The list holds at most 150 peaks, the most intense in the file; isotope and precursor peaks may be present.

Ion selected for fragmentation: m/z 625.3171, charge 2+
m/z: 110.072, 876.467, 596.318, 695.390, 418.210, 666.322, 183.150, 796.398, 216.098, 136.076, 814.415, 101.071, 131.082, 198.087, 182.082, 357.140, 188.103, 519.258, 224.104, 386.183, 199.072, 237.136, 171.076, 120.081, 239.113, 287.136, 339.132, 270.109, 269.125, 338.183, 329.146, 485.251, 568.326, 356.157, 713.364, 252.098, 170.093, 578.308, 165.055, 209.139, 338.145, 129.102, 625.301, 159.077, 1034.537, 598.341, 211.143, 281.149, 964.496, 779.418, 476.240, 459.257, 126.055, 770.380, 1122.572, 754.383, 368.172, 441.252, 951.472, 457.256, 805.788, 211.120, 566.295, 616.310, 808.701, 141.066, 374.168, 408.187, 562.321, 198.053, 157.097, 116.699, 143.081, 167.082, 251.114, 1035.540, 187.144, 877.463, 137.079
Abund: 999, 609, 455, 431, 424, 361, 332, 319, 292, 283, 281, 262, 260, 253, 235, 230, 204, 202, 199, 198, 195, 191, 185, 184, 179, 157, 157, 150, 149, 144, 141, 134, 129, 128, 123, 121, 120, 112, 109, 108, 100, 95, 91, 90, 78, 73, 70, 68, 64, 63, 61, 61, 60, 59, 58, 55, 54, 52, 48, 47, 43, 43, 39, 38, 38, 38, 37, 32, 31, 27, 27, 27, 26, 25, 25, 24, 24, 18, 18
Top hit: QSASPIFTHVY
Conf.: very high, 99%
Mods: none
Molecular formula: C58H84N14O17
Calculated mass: 1248.6139 Da
Precursor mass error: +4.6 ppm
Matched intensity: 77%
Bond coverage: 9 of 10
Protein: Pre-mRNA-splicing factor CWC22 homolog (CWC22, Q9HCG8)
Precursor neutral mass: 1248.620 Da
Peaks accounted for: 110.07 (Imm-H); 876.47 (y7); 596.32 (int PIFTH); 695.39 (int PIFTHV); 418.21 (y3); 666.32 (y5); 183.15 (int PI-28); 216.10 (b2); 136.08 (Imm-Y); 814.42 (b8-18); 101.07 (a1); 131.08 (int SA-28); 198.09 (b2-18); 182.08 (y1); 357.14 (b4-17); 188.10 (a2); 519.26 (y4); 386.18 (int FTH); 199.07 (b2-17); 237.14 (int HV); 120.08 (Imm-F); 239.11 (int TH); 287.14 (b3); 270.11 (b3-17); 269.13 (b3-18); 338.18 (int THV); 485.25 (b9^2+); 356.16 (b4-18); 713.36 (b7-18); 209.14 (int HV-28); 159.08 (int SA); 1034.54 (y9); 211.14 (int PI); 281.15 (y2); 779.42 (y6); 476.24 (b9-18^2+); 368.17 (int FTH-18); 951.47 (b9-18); 211.12 (int TH-28); 566.30 (b6-18); 616.31 (parent-18^2+); 141.07 (int SA-18); 374.17 (b4); 1035.54 (y9 isotope); 877.46 (y7 isotope); 137.08 (Imm-Y isotope)

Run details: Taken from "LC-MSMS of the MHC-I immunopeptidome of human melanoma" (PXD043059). Organism: Homo sapiens. Sample conditions: extract: MHC class I immunoprecipitated peptides. Digestion: none; peptides measured without protease treatment. What were the spectra measured on? orbitrap.